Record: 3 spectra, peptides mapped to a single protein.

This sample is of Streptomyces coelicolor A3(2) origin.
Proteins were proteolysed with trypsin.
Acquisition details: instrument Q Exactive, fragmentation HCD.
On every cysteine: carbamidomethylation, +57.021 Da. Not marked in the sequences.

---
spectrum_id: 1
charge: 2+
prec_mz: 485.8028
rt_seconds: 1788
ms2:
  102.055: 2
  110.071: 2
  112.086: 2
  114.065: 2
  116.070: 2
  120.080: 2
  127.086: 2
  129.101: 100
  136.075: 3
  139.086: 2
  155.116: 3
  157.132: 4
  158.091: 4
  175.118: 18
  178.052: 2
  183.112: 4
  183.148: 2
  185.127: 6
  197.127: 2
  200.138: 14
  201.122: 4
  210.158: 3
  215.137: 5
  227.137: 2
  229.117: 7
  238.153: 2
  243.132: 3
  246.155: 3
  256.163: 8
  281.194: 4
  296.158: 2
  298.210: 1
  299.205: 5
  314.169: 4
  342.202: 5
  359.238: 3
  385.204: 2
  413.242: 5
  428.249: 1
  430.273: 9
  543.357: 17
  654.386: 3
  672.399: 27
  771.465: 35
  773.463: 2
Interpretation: AKVEIALAR 0.99
Ions assigned: y7 = 771.465, y6 = 672.399, y1 = 175.118, y5 = 543.357, b2 = 200.138, y4 = 430.273, internal ALA = 256.163, internal VE = 229.117, internal IA = 185.127, b3 = 299.205, internal VEI = 342.202, internal EI-CO = 215.137, y1-NH3 = 158.091, b3-H2O = 281.194, internal EIA = 314.169, b2-NH3 = 183.112, internal IA-CO = 157.132, internal VE-CO = 201.122, y6-H2O = 654.386, y3 = 359.238, internal EI = 243.132, y2 = 246.155, Imm-R-NH3 = 112.086, Imm-E = 102.055, internal EIA-H2O = 296.158, b4 = 428.249, internal IAL = 298.210

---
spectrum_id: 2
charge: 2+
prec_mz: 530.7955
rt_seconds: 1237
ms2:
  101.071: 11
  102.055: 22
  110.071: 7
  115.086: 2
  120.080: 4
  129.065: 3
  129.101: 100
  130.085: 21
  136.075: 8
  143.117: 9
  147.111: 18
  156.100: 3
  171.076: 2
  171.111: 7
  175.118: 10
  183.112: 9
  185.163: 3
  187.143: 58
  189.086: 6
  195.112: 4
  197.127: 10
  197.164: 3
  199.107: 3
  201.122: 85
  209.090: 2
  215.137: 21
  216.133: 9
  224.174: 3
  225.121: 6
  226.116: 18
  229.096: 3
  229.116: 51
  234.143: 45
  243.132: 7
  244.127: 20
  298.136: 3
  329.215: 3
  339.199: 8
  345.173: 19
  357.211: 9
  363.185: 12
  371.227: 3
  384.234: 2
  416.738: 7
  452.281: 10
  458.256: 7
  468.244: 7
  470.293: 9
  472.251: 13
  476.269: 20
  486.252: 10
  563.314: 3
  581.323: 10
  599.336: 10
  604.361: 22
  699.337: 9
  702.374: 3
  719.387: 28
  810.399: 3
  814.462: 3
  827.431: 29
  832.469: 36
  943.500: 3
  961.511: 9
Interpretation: VEIDKLESK 0.99
Ions assigned: y1-H2O = 129.101, a2 = 201.122, b2 = 229.116, y2 = 234.143, y7 = 832.469, y6 = 719.387, Imm-E = 102.055, y5 = 604.361, internal EI-CO = 215.137, y1-NH3 = 130.085, internal DK = 244.127, y4 = 476.269, y3-H2O = 345.173, y1 = 147.111, y8-H2O++ = 472.251, y3 = 363.185, internal EIDK = 486.252, y2-H2O = 216.133, internal IDK = 357.211, y8 = 961.511, internal IDKL = 470.293, y4-H2O = 458.256, internal EI = 243.132, y7++ = 416.738, internal EI-H2O = 225.121, internal KLE = 371.227, y8-H2O = 943.500, y7-H2O = 814.462

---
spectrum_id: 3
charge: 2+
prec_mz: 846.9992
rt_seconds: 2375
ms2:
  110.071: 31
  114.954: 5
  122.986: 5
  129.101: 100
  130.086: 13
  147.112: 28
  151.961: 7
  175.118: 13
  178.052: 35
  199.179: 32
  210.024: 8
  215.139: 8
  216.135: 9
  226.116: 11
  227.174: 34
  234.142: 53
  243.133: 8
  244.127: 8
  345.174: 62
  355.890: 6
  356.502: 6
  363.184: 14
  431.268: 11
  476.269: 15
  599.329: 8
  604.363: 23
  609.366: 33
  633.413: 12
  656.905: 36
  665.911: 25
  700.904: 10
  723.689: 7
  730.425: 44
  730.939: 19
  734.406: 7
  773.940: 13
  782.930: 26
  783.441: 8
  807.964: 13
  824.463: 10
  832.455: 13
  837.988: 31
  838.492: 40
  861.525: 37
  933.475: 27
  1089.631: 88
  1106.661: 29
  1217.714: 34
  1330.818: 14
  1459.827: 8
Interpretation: LLLHRVEIDKLESK 0.99
Ions assigned: y1-H2O = 129.101, b9 = 1089.631, y3-H2O = 345.174, y2 = 234.142, b12++ = 730.425, precursor-NH3++ = 838.492, b7 = 861.525, b11-H2O++ = 656.905, b2 = 227.174, b10 = 1217.714, b10++ = 609.366, a2 = 199.179, Imm-H = 110.071, precursor-H2O++ = 837.988, y1 = 147.112, b11++ = 665.911, y5 = 604.363, y4 = 476.269, y3 = 363.184, b11 = 1330.818, b13++ = 773.940, y7 = 832.455, y1-NH3 = 130.086, b5 = 633.413, b7++ = 431.268, y2-H2O = 216.135, internal EI-CO = 215.139, b12 = 1459.827, internal EI = 243.133, internal DK = 244.127

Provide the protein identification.
SsrA-binding protein (smpB, Q9L1S9).

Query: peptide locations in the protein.
LLLHRVEIDKLESK (85-98), VEIDKLESK (90-98), AKVEIALAR (118-126).

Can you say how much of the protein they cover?
Coverage 14% (23/159 residues).